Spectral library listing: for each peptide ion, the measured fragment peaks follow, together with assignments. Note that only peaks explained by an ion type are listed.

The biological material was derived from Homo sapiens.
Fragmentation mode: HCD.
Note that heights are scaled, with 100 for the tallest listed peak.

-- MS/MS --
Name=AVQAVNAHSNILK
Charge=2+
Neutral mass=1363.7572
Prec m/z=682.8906
m/z | RA | label
101.0714 | 54.4 | imm(Q)
129.1024 | 34.4 | y1-18
130.0863 | 24.8 | y1-17
143.1180 | 85.0 | a2
147.1128 | 47.2 | y1
171.1127 | 48.7 | b2
172.1076 | 4.8 | internal QA-28
200.1024 | 21.2 | internal QA
228.1339 | 11.9 | internal VQ
260.1970 | 34.3 | y2
299.1711 | 84.3 | b3
342.2146 | 5.2 | a4
370.2082 | 64.4 | b4
448.7507 | 4.6 | y8(2+)
469.2755 | 15.0 | b5
487.3240 | 10.8 | y4
496.7440 | 4.4 | b10(2+)
533.8038 | 15.5 | y10(2+)
574.3563 | 27.2 | y5
588.8269 | 32.0 | y11-18(2+)
589.3222 | 78.9 | y11-17(2+)
597.8320 | 37.5 | y11(2+)
647.3674 | 6.1 | y12(2+)
654.3576 | 4.1 | b7
674.3742 | 5.6 | p-17(2+)
711.4140 | 32.6 | y6
782.4503 | 32.2 | y7
879.4642 | 13.3 | y8-17
896.4943 | 100.0 | y8
978.5450 | 5.1 | y9-17
992.4863 | 14.7 | b10
995.5614 | 66.0 | y9
1066.6007 | 86.1 | y10
1177.6278 | 20.6 | y11-17
1194.6593 | 27.7 | y11
1218.6497 | 15.2 | b12
Conf.: very high, 99%

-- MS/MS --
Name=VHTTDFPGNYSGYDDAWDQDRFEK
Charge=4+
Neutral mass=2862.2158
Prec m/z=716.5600
m/z | RA | label
110.0716 | 16.0 | imm(H)
120.0810 | 23.5 | imm(F)
129.1022 | 8.3 | y1-18
130.0866 | 11.6 | y1-17
136.0759 | 97.3 | imm(Y)
147.1125 | 9.1 | y1
155.0816 | 12.0 | internal PG
159.0920 | 16.7 | imm(W)
237.1349 | 49.1 | b2
269.1252 | 33.6 | internal PGN
338.1833 | 10.9 | b3
423.2234 | 6.7 | y3
432.1879 | 8.7 | internal PGNY
455.1874 | 8.8 | internal HTTD
536.2480 | 14.9 | b5-18
554.2580 | 34.8 | b5
562.2624 | 9.6 | y8(2+)
579.3279 | 29.9 | y4
597.7835 | 16.6 | y9(2+)
655.3027 | 32.4 | y10(2+)
673.3317 | 18.0 | a6
683.3162 | 40.2 | b6-18
701.3264 | 100.0 | b6
712.8084 | 28.3 | y11(2+)
794.3420 | 15.9 | y12(2+)
805.3849 | 8.5 | y6-17
822.4108 | 31.7 | y6
822.8495 | 51.2 | y13(2+)
823.3483 | 59.2 | y13(2+) 13C
855.4035 | 19.8 | b8
857.3703 | 7.7 | y14-18(2+)
857.8594 | 9.3 | y14-17(2+)
866.3677 | 69.8 | y14(2+)
920.4189 | 6.7 | y7-17
937.4380 | 44.8 | y7
947.8999 | 18.2 | y15(2+)
969.4431 | 32.6 | b9
1004.9213 | 8.3 | y16(2+)
1024.9196 | 14.0 | y17-17(2+)
1033.4231 | 13.3 | y17(2+)
1123.5148 | 27.7 | y8
1194.5582 | 20.2 | y9
1309.5902 | 12.9 | y10
1424.6122 | 10.2 | y11
Conf.: very high, 99%

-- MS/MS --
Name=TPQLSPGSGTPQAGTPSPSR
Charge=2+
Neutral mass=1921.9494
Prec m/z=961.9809
m/z | RA | label
129.0657 | 1.8 | internal AG
171.1122 | 5.6 | a2
175.1179 | 2.5 | y1
199.1068 | 4.4 | b2
226.1179 | 13.7 | internal PQ
242.1484 | 4.9 | internal QL
309.1549 | 5.8 | b3-18
311.1707 | 1.8 | internal QLS-18
327.1644 | 12.7 | b3
329.1799 | 4.4 | internal QLS
339.2025 | 11.4 | internal PQL
359.2000 | 6.2 | y3
412.2527 | 8.6 | a4
422.2368 | 4.6 | b4-18
426.2325 | 2.1 | internal PQLS
440.2483 | 25.0 | b4
499.2852 | 5.6 | a5
509.2712 | 14.7 | b5-18
527.2811 | 43.5 | b5
543.2869 | 19.5 | y5
644.3295 | 2.0 | y6
689.8379 | 2.3 | y15-18(2+)
698.8414 | 19.0 | y15(2+)
701.3540 | 6.8 | y7
742.3594 | 2.4 | y16(2+)
768.3863 | 1.6 | b8
772.3922 | 6.6 | y8
853.9222 | 1.7 | y18-18(2+)
908.4514 | 2.0 | b10-18
911.4589 | 6.8 | y19(2+)
926.4520 | 6.4 | b10
952.9728 | 6.5 | p-18(2+)
953.4772 | 16.7 | p-17(2+)
997.5027 | 29.3 | y10
1098.5547 | 2.2 | y11
1155.5684 | 10.5 | y12
1242.6072 | 5.8 | y13
1299.6311 | 6.0 | y14
1396.6792 | 100.0 | y15
1465.7045 | 2.1 | y16-18
1483.7052 | 33.5 | y16
1596.7997 | 10.3 | y17
Conf.: very high, 99%